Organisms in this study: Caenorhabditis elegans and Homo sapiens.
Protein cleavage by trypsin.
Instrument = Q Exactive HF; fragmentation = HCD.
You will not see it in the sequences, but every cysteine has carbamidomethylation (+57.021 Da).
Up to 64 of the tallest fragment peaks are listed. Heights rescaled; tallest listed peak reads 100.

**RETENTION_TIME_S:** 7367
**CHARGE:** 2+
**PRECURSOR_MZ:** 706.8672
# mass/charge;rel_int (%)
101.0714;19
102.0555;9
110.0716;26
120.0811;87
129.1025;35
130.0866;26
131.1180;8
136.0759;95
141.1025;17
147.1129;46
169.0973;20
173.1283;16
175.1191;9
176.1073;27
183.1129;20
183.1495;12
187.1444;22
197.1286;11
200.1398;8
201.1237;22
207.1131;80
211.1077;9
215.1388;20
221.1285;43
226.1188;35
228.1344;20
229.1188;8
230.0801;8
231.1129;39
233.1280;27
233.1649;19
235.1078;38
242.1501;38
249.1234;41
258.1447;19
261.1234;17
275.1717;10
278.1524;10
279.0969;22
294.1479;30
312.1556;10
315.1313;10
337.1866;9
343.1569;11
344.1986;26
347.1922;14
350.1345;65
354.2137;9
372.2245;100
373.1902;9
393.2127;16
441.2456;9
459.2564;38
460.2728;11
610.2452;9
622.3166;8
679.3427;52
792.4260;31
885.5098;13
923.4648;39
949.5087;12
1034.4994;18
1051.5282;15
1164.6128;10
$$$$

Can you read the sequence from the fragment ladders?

At charge 2+, a precursor m/z of 706.8672 gives a neutral mass of 1411.720 Da.

y ions: C-terminus first, starting mass water plus a proton (19.018):
y1 147.1129: +128.0951 = K
y2 275.1717: +128.0588 = Q
y3 372.2245: +97.0528 = P
y4 459.2564: +87.0319 = S
y5 622.3166: +163.0602 = Y
y6 679.3427: +57.0261 = G
y7 792.4260: +113.0833 = L/I
y8 923.4648: +131.0388 = M
y9 1051.5282: +128.0634 = Q
y10 1164.6128: +113.0846 = L/I
Last y ion to MH+: 248.11 = maybe F + T; order not shown

The steps fix [248.11]LQMLGYSPQK, where a mass stands for residues that they leave open. Mass does not tell L from I, so L stands for either.

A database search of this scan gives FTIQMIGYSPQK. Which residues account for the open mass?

FT weighs 248.116, for the gap of 248.11.
The whole peptide comes to 1411.717 Da, against 1411.720 measured.

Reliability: 99%
Fragment ions: imm Q at 101.0714 | imm F at 120.0811 | y1-H2O at 129.1025 | y1-NH3 at 130.0866 | imm Y at 136.0759 | y1 at 147.1129 | int TI-CO at 187.1444 | int TI-H2O at 197.1286 | int TI at 215.1388 | a2 at 221.1285 | int PQ at 226.1188 | b2-H2O at 231.1129 | int IQ at 242.1501 | b2 at 249.1234 | y2-NH3 at 258.1447 | y2 at 275.1717 | b3-H2O at 344.1986 | y3-H2O at 354.2137 | y3 at 372.2245 | int IQM at 373.1902 | y4-H2O at 441.2456 | y4 at 459.2564 | y5 at 622.3166 | y6 at 679.3427 | y7 at 792.4260 | y8 at 923.4648 | y9-NH3 at 1034.4994 | y9 at 1051.5282 | y10 at 1164.6128